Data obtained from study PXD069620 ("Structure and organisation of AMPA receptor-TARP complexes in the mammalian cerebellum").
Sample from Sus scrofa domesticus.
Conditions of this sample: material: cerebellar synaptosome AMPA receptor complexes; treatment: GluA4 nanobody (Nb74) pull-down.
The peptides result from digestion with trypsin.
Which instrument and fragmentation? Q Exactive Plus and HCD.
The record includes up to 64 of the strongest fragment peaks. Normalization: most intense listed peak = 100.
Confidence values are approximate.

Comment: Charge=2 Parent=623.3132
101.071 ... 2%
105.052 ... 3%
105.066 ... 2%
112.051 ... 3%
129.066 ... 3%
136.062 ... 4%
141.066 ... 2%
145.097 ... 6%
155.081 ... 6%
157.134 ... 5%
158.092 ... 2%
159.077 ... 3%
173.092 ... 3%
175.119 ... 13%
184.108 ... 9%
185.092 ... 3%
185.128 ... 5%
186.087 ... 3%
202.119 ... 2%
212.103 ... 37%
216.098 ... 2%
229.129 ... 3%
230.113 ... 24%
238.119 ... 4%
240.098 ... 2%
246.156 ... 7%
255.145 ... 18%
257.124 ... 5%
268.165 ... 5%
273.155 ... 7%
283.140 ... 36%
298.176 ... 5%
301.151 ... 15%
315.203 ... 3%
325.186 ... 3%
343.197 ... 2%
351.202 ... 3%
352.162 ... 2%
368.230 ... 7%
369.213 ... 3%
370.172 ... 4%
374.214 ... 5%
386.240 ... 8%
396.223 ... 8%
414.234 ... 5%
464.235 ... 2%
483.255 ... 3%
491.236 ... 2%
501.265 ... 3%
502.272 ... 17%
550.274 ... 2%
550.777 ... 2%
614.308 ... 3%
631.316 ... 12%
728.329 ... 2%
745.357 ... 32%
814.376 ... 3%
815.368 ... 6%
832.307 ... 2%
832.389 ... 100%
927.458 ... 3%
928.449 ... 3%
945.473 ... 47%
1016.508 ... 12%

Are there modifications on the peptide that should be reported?
Nope.

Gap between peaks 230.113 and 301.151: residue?
The observed gap, 71.038, agrees with the residue mass of alanine (A), 71.037.

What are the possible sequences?
AGTALSNEQQAR
Confidence: very strong
Also possible: none close

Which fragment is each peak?
y1 = 175.119; y2 = 246.156; y3 = 374.214; y4 = 502.272; y5 = 631.316; y6 = 745.357; y7 = 832.389; y8 = 945.473; y9 = 1016.508; b2 = 129.066; b3 = 230.113; b4 = 301.151; b5 = 414.234; b6 = 501.265; y1-NH3 = 158.092; y2-NH3 = 229.129; y6-NH3 = 728.329; y7-H2O = 814.376; y7-NH3 = 815.368; y8-H2O = 927.458; y8-NH3 = 928.449; y8-H2O(2+) = 464.235; y10-H2O(2+) = 550.274; b3-H2O = 212.103; b4-H2O = 283.140; b5-H2O = 396.223; b6-H2O = 483.255; a2 = 101.071; a3 = 202.119; a4 = 273.155; a5 = 386.240; precursor-H2O(2+) = 614.308; int. GT-H2O = 141.066; int. TA-CO = 145.097; int. TA-H2O = 155.081; int. AL-CO = 157.134; int. GT = 159.077; int. TA = 173.092; int. AL = 185.128; int. QQ = 257.124; int. GTAL = 343.197; y10-H2O(2+)+i = 550.777

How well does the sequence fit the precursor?
The calculated m/z comes out at 623.3127, for an error of +0.7 ppm.

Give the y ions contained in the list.
y1, y2, y3, y4, y5, y6, y7, y8 and y9.

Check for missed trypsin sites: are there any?
Zero missed sites.

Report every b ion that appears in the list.
b2, b3, b4, b5 and b6.